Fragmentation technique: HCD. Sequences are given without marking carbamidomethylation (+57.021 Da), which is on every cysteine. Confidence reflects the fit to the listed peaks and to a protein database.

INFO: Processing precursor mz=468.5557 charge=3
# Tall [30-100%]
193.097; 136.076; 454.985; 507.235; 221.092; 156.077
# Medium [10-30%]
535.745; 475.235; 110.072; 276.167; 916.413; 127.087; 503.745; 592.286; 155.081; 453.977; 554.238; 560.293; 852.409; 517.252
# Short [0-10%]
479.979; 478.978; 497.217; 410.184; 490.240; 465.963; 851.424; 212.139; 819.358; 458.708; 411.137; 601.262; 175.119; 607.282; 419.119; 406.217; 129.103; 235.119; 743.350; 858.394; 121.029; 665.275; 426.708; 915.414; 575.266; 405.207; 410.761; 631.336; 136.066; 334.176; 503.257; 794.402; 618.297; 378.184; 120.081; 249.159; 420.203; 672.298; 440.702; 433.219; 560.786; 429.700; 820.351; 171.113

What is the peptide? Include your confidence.
GYLGPPHQGPPM(+15.99)H
Posterior probability: 0.99

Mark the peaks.
- 156.08: y1+
- 497.22: y4+
- 554.24: y5+
- 819.36: y7+
- 410.18: y7++
- 916.41: y8+
- 458.71: y8++
- 507.24: y9++
- 535.75: y10++
- 592.29: y11++
- 221.09: b2+
- 334.18: b3+
- 433.22: y4-CH4SO+
- 490.24: y5-CH4SO+
- 618.30: y6-CH4SO+
- 665.28: y6-NH3+
- 378.18: y7-CH4SO++
- 852.41: y8-CH4SO+
- 426.71: y8-CH4SO++
- 475.24: y9-CH4SO++
- 503.75: y10-CH4SO++
- 193.10: a2+
- 127.09: internal GP-CO
- 155.08: internal GP
- 171.11: internal LG
- 235.12: internal PH
- 517.25: internal PPHQG
- 110.07: Imm-H
- 136.08: Imm-Y

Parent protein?
Cleavage stimulation factor subunit 2 (CSTF2, P33240), residues 345 to 357; the same sequence is also encoded elsewhere (other genes: 1).

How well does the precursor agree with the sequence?
Referenced to the computed m/z of 468.5557, the error is 0.0 ppm.